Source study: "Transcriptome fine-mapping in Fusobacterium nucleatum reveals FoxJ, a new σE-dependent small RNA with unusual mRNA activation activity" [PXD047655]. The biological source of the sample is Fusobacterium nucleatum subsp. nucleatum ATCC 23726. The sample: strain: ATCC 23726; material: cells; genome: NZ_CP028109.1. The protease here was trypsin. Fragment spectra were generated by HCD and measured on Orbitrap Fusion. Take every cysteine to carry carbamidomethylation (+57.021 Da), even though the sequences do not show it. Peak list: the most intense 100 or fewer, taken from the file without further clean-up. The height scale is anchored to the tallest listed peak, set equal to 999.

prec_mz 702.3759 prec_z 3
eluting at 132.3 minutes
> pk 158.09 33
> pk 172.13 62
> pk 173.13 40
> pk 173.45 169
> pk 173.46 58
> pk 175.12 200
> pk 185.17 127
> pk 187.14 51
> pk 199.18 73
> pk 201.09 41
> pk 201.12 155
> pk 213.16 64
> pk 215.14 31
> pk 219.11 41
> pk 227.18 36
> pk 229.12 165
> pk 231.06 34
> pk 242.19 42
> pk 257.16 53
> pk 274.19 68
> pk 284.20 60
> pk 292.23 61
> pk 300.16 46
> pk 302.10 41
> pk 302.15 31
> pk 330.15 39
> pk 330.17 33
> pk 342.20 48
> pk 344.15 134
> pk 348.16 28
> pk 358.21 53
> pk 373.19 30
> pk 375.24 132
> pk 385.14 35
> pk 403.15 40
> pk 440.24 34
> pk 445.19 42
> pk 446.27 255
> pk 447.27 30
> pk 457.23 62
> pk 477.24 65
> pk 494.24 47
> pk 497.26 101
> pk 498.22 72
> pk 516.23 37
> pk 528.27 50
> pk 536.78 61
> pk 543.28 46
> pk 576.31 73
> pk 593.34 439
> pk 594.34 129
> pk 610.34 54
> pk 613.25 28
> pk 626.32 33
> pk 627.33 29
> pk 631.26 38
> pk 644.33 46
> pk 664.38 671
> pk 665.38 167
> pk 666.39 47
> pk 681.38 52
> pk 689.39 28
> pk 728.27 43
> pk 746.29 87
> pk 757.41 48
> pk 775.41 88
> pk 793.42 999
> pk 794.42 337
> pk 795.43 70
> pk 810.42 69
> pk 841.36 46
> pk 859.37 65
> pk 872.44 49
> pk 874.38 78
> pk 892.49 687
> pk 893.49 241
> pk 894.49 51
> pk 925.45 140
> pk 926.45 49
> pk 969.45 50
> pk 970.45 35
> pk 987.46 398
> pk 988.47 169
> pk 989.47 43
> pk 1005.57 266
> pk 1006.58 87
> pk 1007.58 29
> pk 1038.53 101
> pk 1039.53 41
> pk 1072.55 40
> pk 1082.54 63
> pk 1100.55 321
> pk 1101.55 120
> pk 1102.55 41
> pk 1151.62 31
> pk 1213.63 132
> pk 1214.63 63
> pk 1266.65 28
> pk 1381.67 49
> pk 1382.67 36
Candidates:
#1 LKN[Deamidated]GETLDDILVEAFATVR: strong
Modifications: deamidation on N3 | Formula: C93H153N23O32 | Matched intensity: 81% | Source protein: Protein translocase subunit SecA (secA, Q8RI93) | Taxon: Fusobacterium nucleatum
Assigned peaks: y7 at 793.42, y8 at 892.49, y6 at 664.38, y5 at 593.34, b9 at 987.46, y7 iso1 at 794.42, b10 at 1100.55, y9 at 1005.57, y4 at 446.27, y8 iso1 at 893.49, y1 at 175.12, b9 iso1 at 988.47, y6 iso1 at 665.38, int(LD) at 229.12, int(TV) at 201.12, int(LDD) at 344.15, y3 at 375.24, b11 at 1213.63, y5 iso1 at 594.34, int(LV-CO) at 185.17, b10 iso1 at 1101.55, y7-H2O at 775.41, y9 iso1 at 1006.58, y5-NH3 at 576.31, int(IL-CO) at 199.18, y7 iso2 at 795.43, y2 at 274.19, int(LV) at 213.16, b11 iso1 at 1214.63, b10-H2O at 1082.54, int(LDDI) at 457.23, y3-NH3 at 358.21, y2-NH3 at 257.16, int(TL-CO) at 187.14, y8 iso2 at 894.49, b9-H2O at 969.45, b8 at 872.44, int(DIL) at 342.20, b7 at 757.41, b9(2+) at 494.24, y6 iso2 at 666.39, int(VEA) at 300.16, b6 at 644.33, b5 at 543.28, b9 iso2 at 989.47, int(TLDD) at 445.19, b2 at 242.19, int(EA) at 201.09, int(N[Deamidated]GE) at 302.10, int(AF) at 219.11, b10 iso2 at 1102.55, int(TV-CO) at 173.13, a10 at 1072.55, int(N[Deamidated]GET) at 403.15, int(EAF-H2O) at 330.15, int(IL) at 227.18, b9-H2O iso1 at 970.45, int(DD) at 231.06, y1-NH3 at 158.09, int(TLD) at 330.17, b6-H2O at 626.32, int(TL) at 215.14, y4 iso1 at 447.27, y9 iso2 at 1007.58, int(EAF) at 348.16